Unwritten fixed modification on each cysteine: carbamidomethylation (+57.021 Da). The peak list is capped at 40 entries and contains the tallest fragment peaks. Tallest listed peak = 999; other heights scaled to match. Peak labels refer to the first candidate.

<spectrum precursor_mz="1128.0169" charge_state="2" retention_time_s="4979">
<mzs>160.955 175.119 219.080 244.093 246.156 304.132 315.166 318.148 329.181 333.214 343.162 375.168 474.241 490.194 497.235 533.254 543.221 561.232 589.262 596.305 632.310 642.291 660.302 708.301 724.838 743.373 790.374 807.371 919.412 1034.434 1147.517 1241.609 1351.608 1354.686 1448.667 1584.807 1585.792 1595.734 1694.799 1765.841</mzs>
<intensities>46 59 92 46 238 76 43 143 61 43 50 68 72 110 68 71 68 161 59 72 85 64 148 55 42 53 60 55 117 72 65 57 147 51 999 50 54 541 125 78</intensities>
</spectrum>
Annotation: y1 = 175.12, M[+15.9949]A internal = 219.08, b3 = 244.09, y2 = 246.16, GVM[+15.9949] internal = 304.13, a4 = 315.17, VM[+15.9949]A internal = 318.15, b4 = 343.16, GVM[+15.9949]A internal = 375.17, b5 = 490.19, b6-CH4SO = 497.24, b6-H2O = 543.22, b6 = 561.23, b7-CH4SO = 596.31, a7 = 632.31, b7-H2O = 642.29, b7 = 660.30, y13(2+) = 724.84, b8-CH4SO = 743.37, y7 = 790.37, b8 = 807.37, y8 = 919.41, y9 = 1034.43, y10 = 1147.52, y12 = 1351.61, y13 = 1448.67, y14 = 1595.73, y15 = 1694.80, y16 = 1765.84
Assignment: ADGVM[+15.9949]AVFPGFLDEQETADAR
Conf.: 99%
Modifications: oxidation on M5
Elemental formula: C97H147N25O35S
Monoisotopic mass: 2254.0212 Da
Mass error: -0.9 ppm
Explained intensity: 86%
Cleavages seen: 13 of 20
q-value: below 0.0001
From protein: Uncharacterized protein (Esi_0040_0051, D7G0C4)
Residues: 432-452
Species: Ectocarpus siliculosus
Neutral mass: 2254.019 Da

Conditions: The sample was obtained from Ectocarpus siliculosus. Sample conditions: strain: Ec32; material: histones from isolated nuclei; extract: acid-extracted histones, SDS-PAGE gel band, protease digest. Protein cleavage by trypsin. MS2 spectra: HCD, acquired on Q Exactive HF-X.